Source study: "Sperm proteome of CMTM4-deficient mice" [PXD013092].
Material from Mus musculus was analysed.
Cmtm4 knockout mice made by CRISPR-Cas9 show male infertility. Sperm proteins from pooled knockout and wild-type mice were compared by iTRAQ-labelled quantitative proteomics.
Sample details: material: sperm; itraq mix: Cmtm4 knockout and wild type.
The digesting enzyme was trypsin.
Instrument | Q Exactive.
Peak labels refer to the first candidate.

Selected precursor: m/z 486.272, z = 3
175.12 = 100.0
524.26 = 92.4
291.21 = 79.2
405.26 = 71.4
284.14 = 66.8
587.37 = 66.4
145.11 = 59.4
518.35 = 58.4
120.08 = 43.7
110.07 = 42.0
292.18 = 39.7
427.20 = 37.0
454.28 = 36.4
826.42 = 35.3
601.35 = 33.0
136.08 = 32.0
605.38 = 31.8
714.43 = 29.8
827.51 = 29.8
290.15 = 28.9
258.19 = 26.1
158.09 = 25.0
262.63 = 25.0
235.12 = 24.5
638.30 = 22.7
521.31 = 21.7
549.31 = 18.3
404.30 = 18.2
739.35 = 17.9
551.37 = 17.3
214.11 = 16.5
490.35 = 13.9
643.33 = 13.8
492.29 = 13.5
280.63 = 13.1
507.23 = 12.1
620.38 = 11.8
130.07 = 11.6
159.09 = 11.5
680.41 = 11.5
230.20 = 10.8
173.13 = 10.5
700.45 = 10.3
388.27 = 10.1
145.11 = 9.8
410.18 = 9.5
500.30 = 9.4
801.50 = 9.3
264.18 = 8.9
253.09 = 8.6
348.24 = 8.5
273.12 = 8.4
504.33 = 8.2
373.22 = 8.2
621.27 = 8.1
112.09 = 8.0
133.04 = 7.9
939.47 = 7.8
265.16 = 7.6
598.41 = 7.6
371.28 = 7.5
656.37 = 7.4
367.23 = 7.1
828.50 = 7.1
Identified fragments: y1 at 175.12 | y2 at 290.15 | y3 at 427.20 | y3²⁺ at 214.11 | y4 at 524.26 | y4²⁺ at 262.63 | y5 at 638.30 | y6 at 739.35 | y8 at 939.47 | b1 at 292.18 | b2 at 405.26 | b3 at 518.35 | b4 at 605.38 | y1-NH3 at 158.09 | y2-NH3 at 273.12 | y3-NH3 at 410.18 | y4-NH3 at 507.23 | y5-NH3 at 621.27 | b4-H2O at 587.37 | b5-H2O at 700.45 | b6-H2O at 801.50 | a1 at 264.18 | a3 at 490.35 | internal PH at 235.12 | internal HD at 253.09 | H immonium at 110.07 | R-NH3 immonium at 112.09 | F immonium at 120.08 | tag ion at 145.11
Call: [+144.1021]-FLISLTNPHDR
Reliability: confident
Explained intensity: 58%; Backbone bonds with an ion: 10 of 10; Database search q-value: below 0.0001; Source protein: Golgi-specific brefeldin A-resistance guanine nucleotide exchange factor 1 (Gbf1, Q6DFZ1)